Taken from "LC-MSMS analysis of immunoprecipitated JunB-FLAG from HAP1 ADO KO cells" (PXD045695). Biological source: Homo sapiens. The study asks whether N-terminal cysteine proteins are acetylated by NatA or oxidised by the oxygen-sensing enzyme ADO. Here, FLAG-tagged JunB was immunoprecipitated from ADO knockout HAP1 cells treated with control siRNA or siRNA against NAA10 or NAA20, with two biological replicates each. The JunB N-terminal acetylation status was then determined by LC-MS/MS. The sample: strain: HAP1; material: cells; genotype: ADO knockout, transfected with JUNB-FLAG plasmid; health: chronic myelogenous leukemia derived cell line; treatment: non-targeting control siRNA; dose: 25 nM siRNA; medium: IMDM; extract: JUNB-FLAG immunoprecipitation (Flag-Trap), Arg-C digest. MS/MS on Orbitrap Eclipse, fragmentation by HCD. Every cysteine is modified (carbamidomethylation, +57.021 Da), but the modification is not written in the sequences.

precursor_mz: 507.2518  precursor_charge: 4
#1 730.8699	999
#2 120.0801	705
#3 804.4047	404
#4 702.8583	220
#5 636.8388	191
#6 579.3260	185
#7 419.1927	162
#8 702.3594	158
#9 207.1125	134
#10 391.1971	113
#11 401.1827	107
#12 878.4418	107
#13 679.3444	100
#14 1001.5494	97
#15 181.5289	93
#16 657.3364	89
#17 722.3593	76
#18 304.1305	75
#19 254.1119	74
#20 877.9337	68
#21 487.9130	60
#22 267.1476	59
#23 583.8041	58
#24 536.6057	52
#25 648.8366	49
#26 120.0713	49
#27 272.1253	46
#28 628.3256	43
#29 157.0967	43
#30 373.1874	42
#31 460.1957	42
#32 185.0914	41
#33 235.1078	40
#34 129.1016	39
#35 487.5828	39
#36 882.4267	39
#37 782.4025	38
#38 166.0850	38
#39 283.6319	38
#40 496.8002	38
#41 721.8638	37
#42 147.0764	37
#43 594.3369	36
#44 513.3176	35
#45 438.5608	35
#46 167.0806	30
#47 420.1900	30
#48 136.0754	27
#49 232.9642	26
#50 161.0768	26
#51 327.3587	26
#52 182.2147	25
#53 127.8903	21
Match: PSSFFGMDRPPKLRDEF, probability 0.90
PTMs: none; Formula: C92H136N24O26S; Precursor error: +0.1 ppm; Cleavages seen: 10 of 16; Measured neutral mass: 2024.978 Da; Order taken from the database: P1-S2, F5-G6, P10-K12, R14-E16
Fragment annotation:
#1 730.8699	999 = b13²⁺
#2 120.0801	705 = F immonium
#3 804.4047	404 = y13²⁺
#4 702.8583	220 = y11²⁺+i
#5 636.8388	191 = y10²⁺
#6 579.3260	185 = y9²⁺
#7 419.1927	162 = b4
#8 702.3594	158 = y11²⁺
#9 207.1125	134 = internal SF-CO
#10 391.1971	113 = a4
#11 401.1827	107 = b4-H2O
#12 878.4418	107 = y14²⁺+i
#13 679.3444	100 = y5
#14 1001.5494	97 = y8
#15 181.5289	93 = ?
#16 657.3364	89 = ?
#17 722.3593	76 = b13-NH3²⁺
#18 304.1305	75 = ?
#19 254.1119	74 = b3-H2O
#20 877.9337	68 = y14²⁺
#21 487.9130	60 = b13³⁺+i
#22 267.1476	59 = ?
#23 583.8041	58 = ?
#24 536.6057	52 = y13³⁺
#25 648.8366	49 = ?
#26 120.0713	49 = ?
#27 272.1253	46 = b3
#28 628.3256	43 = y10-NH3²⁺
#29 157.0967	43 = a2
#30 373.1874	42 = ?
#31 460.1957	42 = internal GMDR
#32 185.0914	41 = b2
#33 235.1078	40 = internal SF
#34 129.1016	39 = ?
#35 487.5828	39 = b13³⁺
#36 882.4267	39 = ?
#37 782.4025	38 = ?
#38 166.0850	38 = y1
#39 283.6319	38 = y4²⁺
#40 496.8002	38 = ?
#41 721.8638	37 = b13-H2O²⁺
#42 147.0764	37 = ?
#43 594.3369	36 = ?
#44 513.3176	35 = internal KLRD
#45 438.5608	35 = ?
#46 167.0806	30 = b2-H2O
#47 420.1900	30 = ?
#48 136.0754	27 = ?
#49 232.9642	26 = ?
#50 161.0768	26 = ?
#51 327.3587	26 = ?
#52 182.2147	25 = ?
#53 127.8903	21 = ?